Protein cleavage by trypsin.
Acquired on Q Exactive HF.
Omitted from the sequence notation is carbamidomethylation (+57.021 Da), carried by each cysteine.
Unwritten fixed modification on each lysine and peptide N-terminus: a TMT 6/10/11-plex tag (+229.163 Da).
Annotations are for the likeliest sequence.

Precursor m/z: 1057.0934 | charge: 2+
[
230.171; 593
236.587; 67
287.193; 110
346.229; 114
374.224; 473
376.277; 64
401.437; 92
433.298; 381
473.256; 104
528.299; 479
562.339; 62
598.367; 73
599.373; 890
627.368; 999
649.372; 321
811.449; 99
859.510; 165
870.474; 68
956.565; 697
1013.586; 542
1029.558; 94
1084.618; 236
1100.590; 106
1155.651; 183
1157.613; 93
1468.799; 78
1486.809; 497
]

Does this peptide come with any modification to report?
None to report.

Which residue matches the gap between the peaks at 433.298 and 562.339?
Observed 129.041, residue mass 129.043, matched to glutamate (E).

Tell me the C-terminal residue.
Lysine, symbol K.

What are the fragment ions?
376.28 (y1 +K); 433.30 (y2 +G); 562.34 (y3 +E); 649.37 (y4 +S); 859.51 (y6 +PI); 956.57 (y7 +P); 1013.59 (y8 +G); 1084.62 (y9 +A); 1155.65 (y10 +A); 1486.81 (y13 +PSF); 870.47 (y16 2+ +PGV); 287.19 (b1 +G); 374.22 (b2 +S); 528.30 (b4 +PG); 627.37 (b5 +V); 811.45 (b7 +PS); 1029.56 (b9 +FA); 1100.59 (b10 +A); 1157.61 (b11 +G); 1468.80 (y13-H2O); 346.23 (a2); 599.37 (a5); 230.17 (tag ion)

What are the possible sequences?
{"GSPGVPSFAAGPPISEGK": "99%"}

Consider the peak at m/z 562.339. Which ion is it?
m/z 562.339: y3, the last 3 residues (EGK), charge 1+.

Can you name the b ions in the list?
b1, b2, b4, b5, b7, b9, b10 and b11.

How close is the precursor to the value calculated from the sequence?
The expected m/z is 1057.0883, making the error +4.8 ppm.

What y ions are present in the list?
y1, y2, y3, y4, y6, y7, y8, y9, y10, y13 and y16.